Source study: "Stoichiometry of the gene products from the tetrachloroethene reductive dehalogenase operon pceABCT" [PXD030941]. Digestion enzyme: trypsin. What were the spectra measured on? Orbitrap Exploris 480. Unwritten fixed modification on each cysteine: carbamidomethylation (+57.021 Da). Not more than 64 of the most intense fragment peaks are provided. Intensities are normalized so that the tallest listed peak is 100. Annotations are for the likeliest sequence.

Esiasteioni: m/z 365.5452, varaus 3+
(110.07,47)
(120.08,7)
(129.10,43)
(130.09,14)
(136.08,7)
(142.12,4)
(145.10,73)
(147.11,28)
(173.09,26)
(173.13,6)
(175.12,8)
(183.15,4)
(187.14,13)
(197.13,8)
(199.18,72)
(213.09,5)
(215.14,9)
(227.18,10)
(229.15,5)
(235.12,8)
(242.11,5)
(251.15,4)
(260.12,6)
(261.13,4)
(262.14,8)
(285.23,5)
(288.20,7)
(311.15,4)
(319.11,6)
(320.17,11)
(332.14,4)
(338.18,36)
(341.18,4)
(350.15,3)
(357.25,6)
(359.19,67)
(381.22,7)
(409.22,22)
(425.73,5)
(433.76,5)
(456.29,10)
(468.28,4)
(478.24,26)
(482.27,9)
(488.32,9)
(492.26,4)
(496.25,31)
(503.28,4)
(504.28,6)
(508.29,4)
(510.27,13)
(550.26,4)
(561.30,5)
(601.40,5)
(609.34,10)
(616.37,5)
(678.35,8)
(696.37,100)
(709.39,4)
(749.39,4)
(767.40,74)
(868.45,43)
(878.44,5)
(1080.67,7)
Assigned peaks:
- 110.07: immonium H
- 129.10: y(1)-H2O
- 130.09: y(1)-NH3
- 145.10: TA-CO internal
- 147.11: y(1)
- 173.09: TA internal
- 187.14: IT-CO internal
- 197.13: IT-H2O internal
- 199.18: a(2)
- 213.09: PD internal
- 215.14: IT internal
- 227.18: b(2)
- 235.12: HP internal
- 242.11: TAS-H2O internal
- 251.15: IH internal
- 260.12: TAS internal
- 262.14: y(2)
- 320.17: SIH-H2O internal
- 338.18: SIH internal
- 341.18: y(3)-H2O
- 350.15: HPD internal
- 359.19: y(3)
- 409.22: ASIH internal
- 425.73: y(8)-H2O++
- 468.28: b(5)-H2O
- 478.24: y(4)-H2O
- 496.25: y(4)
- 609.34: y(5)
- 678.35: y(6)-H2O
- 696.37: y(6)
- 749.39: y(7)-H2O
- 767.40: y(7)
- 868.45: y(8)
Likeliest peptide: IITASIHPDK
Conf.: 99%
Elemental formula: C49H83N13O15; Calculated monoisotopic mass: 1093.6132 Da; Precursor error: +0.6 ppm; Bond coverage: 8 of 9; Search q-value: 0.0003